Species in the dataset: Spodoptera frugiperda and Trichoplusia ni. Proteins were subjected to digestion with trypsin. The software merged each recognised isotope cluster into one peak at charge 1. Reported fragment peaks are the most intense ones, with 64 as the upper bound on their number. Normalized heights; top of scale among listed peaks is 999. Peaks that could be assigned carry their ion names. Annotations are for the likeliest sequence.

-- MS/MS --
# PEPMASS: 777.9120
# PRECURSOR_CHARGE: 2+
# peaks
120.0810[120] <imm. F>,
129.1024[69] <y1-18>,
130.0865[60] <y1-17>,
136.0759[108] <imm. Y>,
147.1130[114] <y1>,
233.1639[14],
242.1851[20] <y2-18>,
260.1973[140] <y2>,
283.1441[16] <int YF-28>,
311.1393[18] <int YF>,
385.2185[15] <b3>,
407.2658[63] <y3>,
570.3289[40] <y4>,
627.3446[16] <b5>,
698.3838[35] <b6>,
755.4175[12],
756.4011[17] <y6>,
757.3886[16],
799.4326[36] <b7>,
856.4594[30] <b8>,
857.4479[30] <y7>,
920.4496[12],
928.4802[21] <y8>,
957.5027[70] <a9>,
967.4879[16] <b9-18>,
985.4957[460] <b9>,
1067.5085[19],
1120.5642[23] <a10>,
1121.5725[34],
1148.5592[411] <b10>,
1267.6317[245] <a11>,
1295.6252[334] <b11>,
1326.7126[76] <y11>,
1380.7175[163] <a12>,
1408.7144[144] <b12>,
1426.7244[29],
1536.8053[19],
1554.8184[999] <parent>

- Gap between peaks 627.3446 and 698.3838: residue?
  The distance between the peaks is 71.0392, which fits the residue mass of alanine (A), 71.0371.

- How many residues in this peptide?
  Residue count: 13.

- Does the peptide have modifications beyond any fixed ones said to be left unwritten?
  No modification to report.

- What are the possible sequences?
  IDRELATGEYFLK (confidence 0.99)

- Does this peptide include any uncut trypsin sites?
  Count: 1. Location: after R3.

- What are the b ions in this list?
  b3, b5, b6, b7, b8, b9, b10, b11 and b12.

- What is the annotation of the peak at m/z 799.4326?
  For m/z 799.4326, the assignment is b7: the first 7 residues (IDRELAT), charge 1+.